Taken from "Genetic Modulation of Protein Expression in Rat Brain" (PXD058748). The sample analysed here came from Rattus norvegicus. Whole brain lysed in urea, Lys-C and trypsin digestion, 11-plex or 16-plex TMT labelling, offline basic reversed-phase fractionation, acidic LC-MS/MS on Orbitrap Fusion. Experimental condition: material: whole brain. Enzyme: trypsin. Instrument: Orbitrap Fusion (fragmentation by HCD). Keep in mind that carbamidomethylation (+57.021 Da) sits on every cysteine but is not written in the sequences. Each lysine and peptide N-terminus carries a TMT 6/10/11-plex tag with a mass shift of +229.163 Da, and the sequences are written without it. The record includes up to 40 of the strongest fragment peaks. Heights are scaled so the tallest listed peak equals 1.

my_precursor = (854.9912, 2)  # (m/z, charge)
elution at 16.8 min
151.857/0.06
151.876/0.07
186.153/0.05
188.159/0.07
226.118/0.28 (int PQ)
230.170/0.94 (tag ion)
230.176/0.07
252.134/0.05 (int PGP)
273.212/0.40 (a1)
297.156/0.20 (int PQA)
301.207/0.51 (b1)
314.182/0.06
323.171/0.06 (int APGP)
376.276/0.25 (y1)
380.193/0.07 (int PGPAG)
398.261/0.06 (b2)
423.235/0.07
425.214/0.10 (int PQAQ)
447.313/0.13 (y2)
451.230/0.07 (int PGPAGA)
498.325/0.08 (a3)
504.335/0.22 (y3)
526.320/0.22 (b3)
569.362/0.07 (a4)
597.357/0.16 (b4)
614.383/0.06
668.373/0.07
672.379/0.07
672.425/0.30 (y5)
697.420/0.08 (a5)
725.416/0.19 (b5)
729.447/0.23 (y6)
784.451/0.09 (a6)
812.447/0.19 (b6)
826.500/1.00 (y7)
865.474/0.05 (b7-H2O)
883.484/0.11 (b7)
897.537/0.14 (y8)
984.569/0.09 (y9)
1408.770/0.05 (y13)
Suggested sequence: APQAQSAPGPAGAK
Confidence: 99%
Modifications: only the fixed ones
Monoisotopic mass: 1707.9674 Da
Mass error: +0.3 ppm
Explained intensity: 91%
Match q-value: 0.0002
Protein: Protein bassoon (Bsn, O88778)
Position in protein: 3871-3884
Order taken from the database: P10-A11